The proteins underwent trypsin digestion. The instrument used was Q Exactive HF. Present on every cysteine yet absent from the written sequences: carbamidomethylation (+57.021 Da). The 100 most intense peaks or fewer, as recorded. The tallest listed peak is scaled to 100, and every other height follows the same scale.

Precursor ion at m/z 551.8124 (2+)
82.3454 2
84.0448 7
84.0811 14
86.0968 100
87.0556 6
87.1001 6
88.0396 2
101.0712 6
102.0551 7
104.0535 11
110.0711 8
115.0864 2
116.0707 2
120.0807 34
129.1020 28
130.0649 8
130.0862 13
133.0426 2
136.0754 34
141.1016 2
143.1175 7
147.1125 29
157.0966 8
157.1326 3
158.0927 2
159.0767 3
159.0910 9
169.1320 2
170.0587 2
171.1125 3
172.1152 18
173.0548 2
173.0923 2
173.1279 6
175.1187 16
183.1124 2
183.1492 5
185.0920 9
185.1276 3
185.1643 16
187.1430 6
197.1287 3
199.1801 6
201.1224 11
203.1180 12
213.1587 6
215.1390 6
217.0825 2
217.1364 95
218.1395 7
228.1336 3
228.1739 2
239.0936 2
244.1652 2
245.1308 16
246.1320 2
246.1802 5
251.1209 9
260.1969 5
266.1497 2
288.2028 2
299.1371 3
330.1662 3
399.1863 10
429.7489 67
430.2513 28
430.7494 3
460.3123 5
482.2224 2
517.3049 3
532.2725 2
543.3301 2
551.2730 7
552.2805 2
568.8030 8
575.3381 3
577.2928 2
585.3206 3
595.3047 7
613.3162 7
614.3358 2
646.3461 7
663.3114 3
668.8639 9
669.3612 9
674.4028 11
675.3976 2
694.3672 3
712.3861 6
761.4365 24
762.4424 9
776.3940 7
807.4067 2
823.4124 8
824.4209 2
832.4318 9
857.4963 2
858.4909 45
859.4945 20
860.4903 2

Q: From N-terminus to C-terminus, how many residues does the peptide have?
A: Its length is 10 residues.

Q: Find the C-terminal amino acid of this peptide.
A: Lysine, written K.

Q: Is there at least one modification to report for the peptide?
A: None to report.

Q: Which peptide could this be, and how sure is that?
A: MIPSVDTLVK (confidence 0.99)

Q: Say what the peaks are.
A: K-NH3 immonium 84.0811, L/I immonium 86.0968, L/I immonium M+1 87.1001, D immonium 88.0396, M immonium 104.0535, y1-H2O 129.1020, y1-NH3 130.0862, y1 147.1125, int. PS-CO 157.0966, int. PS 185.0920, int. LV-CO 185.1643, int. TL-CO 187.1430, int. TL-H2O 197.1287, int. LV 213.1587, int. TL 215.1390, int. DT 217.0825, a2 217.1364, a2 M+1 218.1395, b2 245.1308, b2 M+1 246.1320, y2 246.1802, int. DTL 330.1662, int. PSVD 399.1863, y8++ 429.7489, y8++ M+1 430.2513, y8++ M+2 430.7494, y4 460.3123, y5 575.3381, int. PSVDTL 613.3162, y6 674.4028, y7 761.4365, y7 M+1 762.4424, y8 858.4909, y8 M+1 859.4945, y8 M+2 860.4903

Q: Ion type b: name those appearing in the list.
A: b2.

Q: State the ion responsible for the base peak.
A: The m/z 86.0968 peak is L/I immonium, meaning the immonium ion of leucine or isoleucine.

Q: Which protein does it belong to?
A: 33 kDa inner dynein arm light chain, axonemal (A0A7M7LLU5), residues 9 to 18 (shared; other genes: 1).